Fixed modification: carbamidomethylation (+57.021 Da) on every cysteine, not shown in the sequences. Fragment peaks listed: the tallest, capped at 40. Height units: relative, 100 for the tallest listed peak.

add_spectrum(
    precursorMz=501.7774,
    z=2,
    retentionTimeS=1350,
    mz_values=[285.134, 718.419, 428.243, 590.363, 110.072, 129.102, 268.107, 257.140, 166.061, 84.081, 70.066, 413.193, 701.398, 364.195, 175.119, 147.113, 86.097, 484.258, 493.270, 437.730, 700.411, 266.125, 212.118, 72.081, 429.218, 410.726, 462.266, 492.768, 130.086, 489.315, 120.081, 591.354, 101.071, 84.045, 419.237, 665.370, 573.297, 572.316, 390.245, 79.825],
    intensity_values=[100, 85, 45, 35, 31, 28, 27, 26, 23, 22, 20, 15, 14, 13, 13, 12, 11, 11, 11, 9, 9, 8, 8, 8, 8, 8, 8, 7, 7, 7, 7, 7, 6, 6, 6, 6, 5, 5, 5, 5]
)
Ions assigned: y1+ +K = 147.113; y3+ +SR = 390.245; y4+ +V = 489.315; y5+ +T = 590.363; y6+ +Q = 718.419; y7++ +H = 428.243; b2+ +FH = 285.134; b3+ +Q = 413.193; y1-H2O+ = 129.102; y1-NH3+ = 130.086; y6-H2O+ = 700.411; y6-NH3+ = 701.398; y7-H2O++ = 419.237; a2+ = 257.140; prec-H2O++ = 492.768; internal HQ = 266.125; imm(V) = 72.081; imm(Q-NH3) = 84.045; imm(K-NH3) = 84.081; imm(Q) = 101.071; imm(H) = 110.072; imm(F) = 120.081
Putative peptide: FHQTVSRK (confident, 99%)
Elemental formula: C44H71N15O12 | Calculated monoisotopic mass: 1001.5407 Da | Intensity explained: 71% | Bonds covered: 6 of 7 | From protein: Collagen alpha-1(VI) chain (COL6A1, P12109) | Protein positions: 1017-1024 | Measured neutral mass: 1001.540 Da | Peptide ends: one end was not made by the enzyme

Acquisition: Origin (species): Homo sapiens. Sample details: material: healthy skin; clinical group: healthy volunteer. Proteins were proteolysed with trypsin. Instrument used: Q Exactive. Fragmentation used: HCD.